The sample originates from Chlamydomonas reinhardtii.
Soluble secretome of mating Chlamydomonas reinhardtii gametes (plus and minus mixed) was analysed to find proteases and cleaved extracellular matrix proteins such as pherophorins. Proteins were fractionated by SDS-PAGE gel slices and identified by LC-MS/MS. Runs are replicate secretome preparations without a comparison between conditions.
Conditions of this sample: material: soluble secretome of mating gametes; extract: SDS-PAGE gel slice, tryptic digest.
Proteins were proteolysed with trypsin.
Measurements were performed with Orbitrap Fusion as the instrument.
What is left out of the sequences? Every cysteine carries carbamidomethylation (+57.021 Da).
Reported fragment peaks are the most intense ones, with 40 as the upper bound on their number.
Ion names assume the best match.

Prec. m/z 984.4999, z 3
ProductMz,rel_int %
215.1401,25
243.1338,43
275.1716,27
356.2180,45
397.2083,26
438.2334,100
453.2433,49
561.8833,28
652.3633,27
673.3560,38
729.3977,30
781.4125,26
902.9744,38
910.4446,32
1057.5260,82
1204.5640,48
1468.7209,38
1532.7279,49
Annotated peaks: y2 +QK (275.1716), y3 +Y (438.2334), y5 +TL (652.3633), y6 +E (781.4125), y7 +E (910.4446), y8 +F (1057.5260), y9 +M(ox) (1204.5640), y13 (1532.7279), b2 +EL (243.1338), b3 +L (356.2180), b6-H2O (673.3560), a2 (215.1401), internal-PGLGQ (453.2433)
Sequence: ELLYTAPGLGQYISGAIM(ox)FEETLYQK
Confidence in the match: high, 90%
Mods: oxidation on M18; Calculated monoisotopic mass: 2950.4674 Da; Mass error: +3.5 ppm; Matched intensity: 79%; Bonds covered: 10 of 25; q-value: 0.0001; Source protein: Fructose-bisphosphate aldolase (CHLRE_01g006950v5, A8JCY4); Protein positions: 86-111; Taxon: Chlamydomonas reinhardtii; Precursor neutral mass: 2950.478 Da; Order not fixed by the main ion series: E1-L2, Y4-I13, S14-I17, T22-L23, Q25-K26